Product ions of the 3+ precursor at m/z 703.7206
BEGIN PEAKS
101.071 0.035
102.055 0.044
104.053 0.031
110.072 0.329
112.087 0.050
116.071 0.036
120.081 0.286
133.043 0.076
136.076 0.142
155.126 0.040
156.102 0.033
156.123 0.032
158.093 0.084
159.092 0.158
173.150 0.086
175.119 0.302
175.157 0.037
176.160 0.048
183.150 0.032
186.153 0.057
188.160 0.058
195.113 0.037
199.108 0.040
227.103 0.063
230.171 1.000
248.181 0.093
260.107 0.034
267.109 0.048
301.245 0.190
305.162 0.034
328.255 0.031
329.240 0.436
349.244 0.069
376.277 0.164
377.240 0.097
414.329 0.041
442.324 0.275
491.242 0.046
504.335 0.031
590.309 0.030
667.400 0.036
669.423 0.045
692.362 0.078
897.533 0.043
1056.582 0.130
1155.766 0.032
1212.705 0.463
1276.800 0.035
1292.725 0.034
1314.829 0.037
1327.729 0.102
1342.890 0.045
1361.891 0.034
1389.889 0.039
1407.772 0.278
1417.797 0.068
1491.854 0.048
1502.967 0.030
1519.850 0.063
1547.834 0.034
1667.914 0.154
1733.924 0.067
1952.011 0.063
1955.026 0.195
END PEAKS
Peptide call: (tmt)-FWEWGK(tmt)NIVC(cam)VGR
Certainty: 0.99
Modified residues: a TMT 6/10/11-plex tag on the N-terminus, a TMT 6/10/11-plex tag on K6 and carbamidomethylation on C10 | Formula: C93[13C]8H151N23[15N]2O22S | Share of listed intensity explained: 37% | Bond coverage: 6 of 12 | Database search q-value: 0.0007 | Protein: Oxaloacetate tautomerase FAHD1, mitochondrial (FAHD1, Q6P587) | Position in protein: 10-22 | Neutral mass: 2108.140 Da
Fragment matches: 102.06 [imm. E], 112.09 [imm. R-NH3], 120.08 [imm. F], 133.04 [imm. C(cam)], 158.09 [y1-NH3], 159.09 [imm. W], 175.12 [y1], 230.17 [tag ion], 349.24 [a1], 377.24 [b1], 491.24 [y4], 590.31 [y5], 692.36 [b3], 1292.73 [b6], 1417.80 [y10], 1491.85 [a8], 1519.85 [b8]

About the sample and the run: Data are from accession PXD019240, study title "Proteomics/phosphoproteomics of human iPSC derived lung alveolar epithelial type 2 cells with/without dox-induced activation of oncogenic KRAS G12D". Taxon: Homo sapiens. Experimental condition: strain: iPSC line with NKX2-1 GFP and SFTPC tdTomato reporters; material: iPSC-derived alveolar epithelial type 2 cells; genotype: doxycycline-inducible KRAS G12D in AAVS1; extract: whole proteome; tmt mix: doxycycline vs vehicle. Digestion protease: trypsin. Acquired on Q Exactive HF-X. These are deconvoluted peaks, so an ion of higher charge, the precursor included, can appear at its 1+ m/z.